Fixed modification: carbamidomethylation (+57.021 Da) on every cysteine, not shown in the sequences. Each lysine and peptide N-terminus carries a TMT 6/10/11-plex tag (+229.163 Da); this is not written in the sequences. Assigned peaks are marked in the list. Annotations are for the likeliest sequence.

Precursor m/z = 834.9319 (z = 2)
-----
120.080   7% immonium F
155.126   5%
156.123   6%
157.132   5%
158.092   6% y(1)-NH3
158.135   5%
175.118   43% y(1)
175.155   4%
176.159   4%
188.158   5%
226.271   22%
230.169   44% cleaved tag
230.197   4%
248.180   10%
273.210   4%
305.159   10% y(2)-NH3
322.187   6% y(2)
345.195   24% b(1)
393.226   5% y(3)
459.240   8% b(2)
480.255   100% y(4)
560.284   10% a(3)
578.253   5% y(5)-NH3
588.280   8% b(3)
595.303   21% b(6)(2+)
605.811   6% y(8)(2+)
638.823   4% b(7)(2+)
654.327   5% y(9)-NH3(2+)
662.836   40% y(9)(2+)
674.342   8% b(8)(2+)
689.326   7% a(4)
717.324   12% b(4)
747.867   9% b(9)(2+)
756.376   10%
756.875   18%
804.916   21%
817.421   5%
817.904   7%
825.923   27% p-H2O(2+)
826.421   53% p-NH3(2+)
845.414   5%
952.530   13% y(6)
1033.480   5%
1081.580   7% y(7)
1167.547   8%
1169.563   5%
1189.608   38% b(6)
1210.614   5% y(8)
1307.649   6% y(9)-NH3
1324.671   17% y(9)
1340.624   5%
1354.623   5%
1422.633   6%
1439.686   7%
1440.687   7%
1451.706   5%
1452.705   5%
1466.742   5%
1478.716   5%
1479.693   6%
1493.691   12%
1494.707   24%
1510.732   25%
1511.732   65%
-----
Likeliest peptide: DNEEKDSAFR, high, 99%
Elemental formula: C65[13C]8H115N17[15N]2O25 | Monoisotopic mass: 1667.8521 Da | Share of listed intensity explained: 62% | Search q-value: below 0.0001 | Residues whose order the peaks leave open: K5-D6

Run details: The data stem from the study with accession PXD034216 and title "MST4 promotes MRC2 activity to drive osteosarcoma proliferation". The sample comes from Homo sapiens. Sample details: strain: SaOS-2; material: osteosarcoma cells; tmt mix: MST4 overexpression and empty vector control, three replicates each. For digestion, trypsin was used. Acquisition: HCD on Orbitrap Fusion.